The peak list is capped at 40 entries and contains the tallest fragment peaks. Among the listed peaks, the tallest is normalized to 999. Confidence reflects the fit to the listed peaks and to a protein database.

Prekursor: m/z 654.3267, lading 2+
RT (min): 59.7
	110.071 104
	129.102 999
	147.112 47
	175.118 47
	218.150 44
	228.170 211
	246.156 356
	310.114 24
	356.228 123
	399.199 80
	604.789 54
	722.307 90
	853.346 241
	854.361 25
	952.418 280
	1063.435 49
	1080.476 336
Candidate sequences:
1) VKQVMTMEDAR	0.99
Molecular formula: C53H94N16O18S2 | Precursor error: +1.1 ppm | Intensity explained: 56% | Order taken from the database: T6-D9
Ions assigned: {"175.12": "y1", "228.17": "b2", "246.16": "y2", "356.23": "b3", "604.79": "y10++", "722.31": "y6", "853.35": "y7", "952.42": "y8", "1080.48": "y9"}

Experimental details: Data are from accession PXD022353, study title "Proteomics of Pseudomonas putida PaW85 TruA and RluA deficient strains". Species: Pseudomonas putida KT2440. Sample conditions: strain: PaW85 (KT2440 isogenic); material: whole cells; genotype: wild type; medium: M9 glucose + casamino acids; time: mid-log phase. Proteolysis: trypsin. The instrument was LTQ Orbitrap XL.